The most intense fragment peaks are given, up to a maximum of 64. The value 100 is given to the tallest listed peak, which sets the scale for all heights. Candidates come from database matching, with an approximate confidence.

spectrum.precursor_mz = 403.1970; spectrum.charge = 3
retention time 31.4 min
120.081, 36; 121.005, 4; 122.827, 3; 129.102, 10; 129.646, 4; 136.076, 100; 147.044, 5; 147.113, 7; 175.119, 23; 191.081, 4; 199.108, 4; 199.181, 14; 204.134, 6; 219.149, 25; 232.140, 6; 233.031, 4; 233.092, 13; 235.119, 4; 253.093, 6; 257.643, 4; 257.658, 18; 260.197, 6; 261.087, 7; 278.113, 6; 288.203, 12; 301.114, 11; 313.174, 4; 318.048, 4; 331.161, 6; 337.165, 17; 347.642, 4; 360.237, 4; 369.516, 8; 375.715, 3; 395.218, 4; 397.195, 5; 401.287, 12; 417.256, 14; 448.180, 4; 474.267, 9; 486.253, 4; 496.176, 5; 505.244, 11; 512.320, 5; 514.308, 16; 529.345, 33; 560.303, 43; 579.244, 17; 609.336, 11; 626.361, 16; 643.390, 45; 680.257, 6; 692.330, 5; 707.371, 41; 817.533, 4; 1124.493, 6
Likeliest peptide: TPHDNEPGKGR
Reliability: secure, 99%
Modified residues: none | Calculated mass: 1206.5741 Da | Error: -4.1 ppm | Cleavages seen: 7 of 10 | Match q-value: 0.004 | From protein: PAX3- and PAX7-binding protein 1 (PAXBP1, Q9Y5B6) | Protein's organism: Homo sapiens | Order taken from the database: H3-E6
Annotation:
m/z 175.119: y1
m/z 199.108: b2
m/z 232.140: y2
m/z 257.658: y5++
m/z 313.174: y6-H2O++
m/z 337.165: y9+++
m/z 347.642: b6++
m/z 360.237: y3
m/z 369.516: y10+++
m/z 397.195: precursor-H2O+++
m/z 417.256: y4
m/z 505.244: y9++
m/z 514.308: y5

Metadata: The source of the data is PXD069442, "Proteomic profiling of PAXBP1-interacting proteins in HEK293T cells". organism=Homo sapiens. Proteolysis was carried out with trypsin. Run on Orbitrap Fusion, fragmented with HCD.